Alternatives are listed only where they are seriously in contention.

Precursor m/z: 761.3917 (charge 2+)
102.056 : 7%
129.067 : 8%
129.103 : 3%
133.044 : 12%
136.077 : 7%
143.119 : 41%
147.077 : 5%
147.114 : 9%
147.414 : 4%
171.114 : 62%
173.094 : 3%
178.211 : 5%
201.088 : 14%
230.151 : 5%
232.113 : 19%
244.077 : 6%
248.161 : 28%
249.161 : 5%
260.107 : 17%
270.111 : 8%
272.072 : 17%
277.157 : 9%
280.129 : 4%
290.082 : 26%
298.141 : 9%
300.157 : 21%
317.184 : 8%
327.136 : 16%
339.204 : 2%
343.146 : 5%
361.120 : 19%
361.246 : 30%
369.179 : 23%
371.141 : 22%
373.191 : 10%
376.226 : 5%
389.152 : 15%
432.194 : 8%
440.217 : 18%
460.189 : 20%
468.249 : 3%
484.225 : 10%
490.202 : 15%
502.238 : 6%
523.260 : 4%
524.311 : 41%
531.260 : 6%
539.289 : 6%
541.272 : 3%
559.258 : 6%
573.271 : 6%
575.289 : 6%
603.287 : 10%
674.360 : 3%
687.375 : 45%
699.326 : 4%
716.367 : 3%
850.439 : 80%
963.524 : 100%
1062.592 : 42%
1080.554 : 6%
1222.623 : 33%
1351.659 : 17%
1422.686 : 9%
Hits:
1. VAEC[Carbamidomethyl]VLYYYLTK: 0.99
Calculated mass: 1520.7585 Da | Peptide ends: one end was not made by the enzyme
What each peak is:
102.056 : 7% "Imm-E"
129.067 : 8% "unknown"
129.103 : 3% "y1-H2O"
133.044 : 12% "Imm-C(cam)"
136.077 : 7% "Imm-Y"
143.119 : 41% "a2"
147.077 : 5% "unknown"
147.114 : 9% "y1"
147.414 : 4% "unknown"
171.114 : 62% "b2"
173.094 : 3% "internal AE-CO"
178.211 : 5% "unknown"
201.088 : 14% "internal AE"
230.151 : 5% "y2-H2O"
232.113 : 19% "internal C[Carbamidomethyl]V-CO"
244.077 : 6% "unknown"
248.161 : 28% "y2"
249.161 : 5% "internal LY-CO"
260.107 : 17% "internal C[Carbamidomethyl]V"
270.111 : 8% "unknown"
272.072 : 17% "internal EC[Carbamidomethyl]-H2O"
277.157 : 9% "internal LY"
280.129 : 4% "unknown"
290.082 : 26% "internal EC[Carbamidomethyl]"
298.141 : 9% "unknown"
300.157 : 21% "b3"
317.184 : 8% "unknown"
327.136 : 16% "internal YY"
339.204 : 2% "unknown"
343.146 : 5% "unknown"
361.120 : 19% "internal AEC[Carbamidomethyl]"
361.246 : 30% "y3"
369.179 : 23% "unknown"
371.141 : 22% "internal EC[Carbamidomethyl]V-H2O"
373.191 : 10% "internal C[Carbamidomethyl]VL"
376.226 : 5% "internal VLY"
389.152 : 15% "internal EC[Carbamidomethyl]V"
432.194 : 8% "a4"
440.217 : 18% "internal LYY"
460.189 : 20% "b4"
468.249 : 3% "unknown"
484.225 : 10% "unknown"
490.202 : 15% "internal YYY"
502.238 : 6% "internal EC[Carbamidomethyl]VL"
523.260 : 4% "unknown"
524.311 : 41% "y4"
531.260 : 6% "a5"
539.289 : 6% "internal VLYY"
541.272 : 3% "internal YYLT"
559.258 : 6% "b5"
573.271 : 6% "unknown"
575.289 : 6% "unknown"
603.287 : 10% "internal LYYY"
674.360 : 3% "unknown"
687.375 : 45% "y5"
699.326 : 4% "unknown"
716.367 : 3% "unknown"
850.439 : 80% "y6"
963.524 : 100% "y7"
1062.592 : 42% "y8"
1080.554 : 6% "unknown"
1222.623 : 33% "y9"
1351.659 : 17% "y10"
1422.686 : 9% "unknown"

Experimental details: Recorded for this sample: run type: standard; material: synthetic tryptic peptide pool. MS2 spectra: HCD, acquired on Orbitrap Fusion ETD. Origin: chemical peptide synthesis.